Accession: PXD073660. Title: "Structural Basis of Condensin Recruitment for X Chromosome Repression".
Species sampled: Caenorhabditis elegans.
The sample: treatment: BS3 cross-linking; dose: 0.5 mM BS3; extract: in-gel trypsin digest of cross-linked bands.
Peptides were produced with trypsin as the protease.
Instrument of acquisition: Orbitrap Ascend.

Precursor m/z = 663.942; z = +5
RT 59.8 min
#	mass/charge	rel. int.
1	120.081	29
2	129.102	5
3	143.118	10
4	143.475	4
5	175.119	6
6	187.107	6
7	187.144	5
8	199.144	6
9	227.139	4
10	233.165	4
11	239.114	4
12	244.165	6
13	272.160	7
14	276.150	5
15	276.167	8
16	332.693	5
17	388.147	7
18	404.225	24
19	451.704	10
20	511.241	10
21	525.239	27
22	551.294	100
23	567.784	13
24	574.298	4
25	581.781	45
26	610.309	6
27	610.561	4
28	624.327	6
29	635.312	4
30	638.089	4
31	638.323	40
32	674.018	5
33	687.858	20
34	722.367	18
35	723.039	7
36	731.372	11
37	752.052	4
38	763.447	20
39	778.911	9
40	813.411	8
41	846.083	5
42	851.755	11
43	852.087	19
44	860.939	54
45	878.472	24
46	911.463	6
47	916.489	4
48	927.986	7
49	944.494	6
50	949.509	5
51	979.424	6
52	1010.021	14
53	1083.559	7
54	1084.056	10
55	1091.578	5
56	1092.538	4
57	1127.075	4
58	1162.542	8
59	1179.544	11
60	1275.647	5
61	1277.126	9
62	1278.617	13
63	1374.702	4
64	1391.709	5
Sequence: THFHHNQFIIVSLKQGMFSNADVLFQTR (prob. 99%)
Molecular formula: C151H227N43O40S
Theoretical neutral mass: 3314.6771 Da
Share of listed intensity explained: 69%
Order taken from the database: T1-H2, F3-Q7, L13-G16
Ion assignments: 175.119 = y1, 276.167 = y2, 404.225 = y3, 551.294 = y4, 276.150 = y4(2+), 332.693 = y5(2+), 763.447 = y6, 878.472 = y7, 949.509 = y8, 927.986 = y16(2+), 239.114 = b2, 451.704 = b7(2+), 525.239 = b8(2+), 581.781 = b9(2+), 1275.647 = b10, 638.323 = b10(2+), 1374.702 = b11, 687.858 = b11(2+), 731.372 = b12(2+), 944.494 = b16(2+), 1010.021 = b17(2+), 1083.559 = b18(2+), 1127.075 = b19(2+), 813.411 = b21(3+), 1277.126 = b22(2+), 851.755 = b22(3+), 722.367 = b12-H2O(2+), 778.911 = b13-H2O(2+), 187.107 = internal VS, 388.147 = internal SNAD, 120.081 = imm(F), 852.087 = b22(3+) iso1, 1084.056 = b18(2+) iso1